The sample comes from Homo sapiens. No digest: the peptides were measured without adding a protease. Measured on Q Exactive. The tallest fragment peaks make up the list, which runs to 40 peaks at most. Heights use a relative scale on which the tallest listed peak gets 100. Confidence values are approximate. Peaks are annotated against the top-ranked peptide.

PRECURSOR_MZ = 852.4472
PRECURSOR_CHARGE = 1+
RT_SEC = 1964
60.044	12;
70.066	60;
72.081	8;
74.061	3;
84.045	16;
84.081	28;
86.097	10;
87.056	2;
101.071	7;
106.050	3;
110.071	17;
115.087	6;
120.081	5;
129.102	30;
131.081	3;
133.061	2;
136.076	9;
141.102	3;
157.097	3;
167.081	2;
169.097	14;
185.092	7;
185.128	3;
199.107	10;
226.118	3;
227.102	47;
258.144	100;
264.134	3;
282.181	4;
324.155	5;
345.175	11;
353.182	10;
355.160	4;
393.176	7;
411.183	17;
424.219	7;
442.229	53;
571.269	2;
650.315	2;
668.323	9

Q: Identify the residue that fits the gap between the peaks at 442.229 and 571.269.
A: Taking the difference yields 129.040, in agreement with glutamate (E), residue mass 129.043.

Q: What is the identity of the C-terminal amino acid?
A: That is alanine (A).

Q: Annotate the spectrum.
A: 258.144: y3 +PAA | 345.175: y4 +S | 442.229: y5 +P | 571.269: y6 +E | 668.323: y7 +P | 185.128: b2 +AL | 282.181: b3 +P | 424.219: y5-H2O | 650.315: y7-H2O | 141.102: internal PA-CO | 157.097: internal PS-CO | 167.081: internal PS-H2O | 169.097: internal PA | 185.092: internal PS | 199.107: internal PE-CO | 227.102: internal PE | 324.155: internal PEP | 353.182: internal PSPA | 411.183: internal PEPS | 60.044: immonium S | 70.066: immonium P | 84.045: immonium E-H2O | 86.097: immonium L/I

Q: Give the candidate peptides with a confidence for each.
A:
  ALPEPSPAA, probability 0.99

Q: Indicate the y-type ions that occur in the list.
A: y3, y4, y5, y6 and y7.

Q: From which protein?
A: Plectin (PLEC, Q15149), residues 1189 to 1197.